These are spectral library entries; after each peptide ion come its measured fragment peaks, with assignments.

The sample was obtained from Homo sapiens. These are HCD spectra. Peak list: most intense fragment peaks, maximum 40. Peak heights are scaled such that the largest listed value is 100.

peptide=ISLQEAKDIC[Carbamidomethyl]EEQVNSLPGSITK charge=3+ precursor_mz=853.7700
120.081 | 12%;
129.102 | 15% y1-H2O;
133.043 | 10% imm(C(cam));
136.076 | 15%;
147.113 | 6% y1;
159.091 | 9%;
173.128 | 13% a2;
175.119 | 6%;
183.149 | 6% LP-CO internal;
185.165 | 17%;
186.123 | 14% VN-CO internal;
201.123 | 18% b2;
211.144 | 6% LP internal;
213.159 | 17%;
214.118 | 7% VN internal;
228.134 | 8% QV internal;
240.098 | 7% QE-H2O internal;
242.149 | 9% LQ internal;
244.138 | 10%;
248.160 | 11% y2;
258.108 | 10% QE internal;
290.081 | 8% C[Carbamidomethyl]E internal;
296.196 | 10% b3-H2O;
327.202 | 33%;
355.195 | 7% SLPG internal;
419.123 | 6% C[Carbamidomethyl]EE internal;
602.350 | 100% y6;
674.289 | 6%;
708.833 | 6% b12^2;
715.436 | 13% y7;
796.924 | 11%;
802.467 | 16% y8;
885.467 | 10% b8;
899.487 | 7% y9-NH3;
916.508 | 44% y9;
998.550 | 16% b9;
1011.921 | 11%;
1012.418 | 16%;
1015.578 | 19% y10;
1416.670 | 6% b12
ID confidence: 99%

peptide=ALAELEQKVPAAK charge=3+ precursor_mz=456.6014
110.071 | 3%;
120.081 | 4%;
129.102 | 19% y1-H2O;
130.086 | 7% y1-NH3;
136.075 | 4%;
147.112 | 18% y1;
155.081 | 3%;
157.133 | 100% a2;
169.097 | 4% PA internal;
173.092 | 13% AE-CO internal;
185.128 | 27% b2;
200.138 | 3% y2-H2O;
201.086 | 28% AE internal;
215.138 | 7% EL-CO internal;
218.149 | 11% y2;
240.133 | 9% PAA internal;
243.133 | 8% EL internal;
257.160 | 3% QK internal;
289.185 | 4% y3;
314.170 | 8% LAE internal;
362.227 | 3%;
362.722 | 4% y7-NH3^2;
371.190 | 3% LEQ internal;
386.239 | 49% y4;
426.749 | 9% y8-H2O^2;
443.211 | 3% AELE internal;
485.312 | 9% y5;
492.297 | 16% y9^2;
547.815 | 5% y10-H2O^2;
556.817 | 4% y10^2;
557.318 | 5% y10^2+i;
592.336 | 25% y11^2;
598.343 | 4%;
613.401 | 9% y6;
724.434 | 6% y7-NH3;
741.460 | 8% y7;
780.418 | 3%;
798.436 | 9%;
870.502 | 9% y8;
983.582 | 4% y9
ID confidence: 99%

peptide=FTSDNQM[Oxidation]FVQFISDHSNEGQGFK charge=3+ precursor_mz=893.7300
110.071 | 19% imm(H);
120.081 | 100% imm(F);
129.102 | 26% y1-H2O;
130.086 | 9% y1-NH3;
136.076 | 31%;
147.112 | 20% y1;
156.076 | 13%;
159.091 | 17%;
173.128 | 28% IS-CO internal;
176.107 | 43% y3^2;
201.123 | 13% IS internal;
221.128 | 41% a2;
231.113 | 17% b2-H2O;
249.123 | 22% b2;
254.149 | 11%;
318.144 | 9% b3-H2O;
351.201 | 11% y3;
536.282 | 11% y5;
603.261 | 16% y11^2;
659.804 | 9% y12^2;
733.339 | 17% y13^2;
779.366 | 11% y7;
788.352 | 9%;
788.858 | 16% y14-NH3^2;
797.363 | 14% y14^2;
846.903 | 13% y15^2;
847.404 | 15% y15^2+i;
849.434 | 30%;
866.399 | 18% y8;
904.408 | 12%;
920.435 | 18% y16^2;
961.954 | 12% y17-CH4SO^2;
993.952 | 11% y17^2;
1003.448 | 14% y9;
1205.521 | 32% y11;
1206.508 | 11%;
1298.155 | 10%;
1318.611 | 11% y12;
1465.675 | 13% y13;
1593.728 | 10% y14
ID confidence: 99%

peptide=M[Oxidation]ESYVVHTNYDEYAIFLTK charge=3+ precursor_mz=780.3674
110.071 | 100% imm(H);
120.081 | 35% imm(F);
129.102 | 24% y1-H2O;
130.086 | 9% y1-NH3;
136.075 | 63% imm(Y);
147.112 | 19% y1;
158.056 | 14%;
167.081 | 8%;
175.118 | 11%;
185.091 | 22%;
213.086 | 14% b2-CH4SO;
237.134 | 9% VH internal;
248.160 | 34% y2;
249.090 | 38% a2;
251.103 | 9% SY internal;
259.074 | 22% b2-H2O;
277.084 | 32% b2;
350.171 | 8% SYV internal;
361.243 | 15% y3;
364.114 | 9% b3;
408.197 | 14%;
439.230 | 9%;
508.311 | 26% y4;
621.396 | 11% y5;
625.307 | 9%;
644.824 | 31%;
645.325 | 32%;
692.433 | 16% y6;
758.889 | 10%;
759.380 | 9%;
771.380 | 8%;
807.891 | 11% y13^2;
809.430 | 15%;
855.497 | 10% y7;
979.531 | 18%;
984.539 | 9% y8;
1094.564 | 8%;
1099.563 | 12% y9;
1151.580 | 48%;
1477.719 | 10% y12
ID confidence: 99%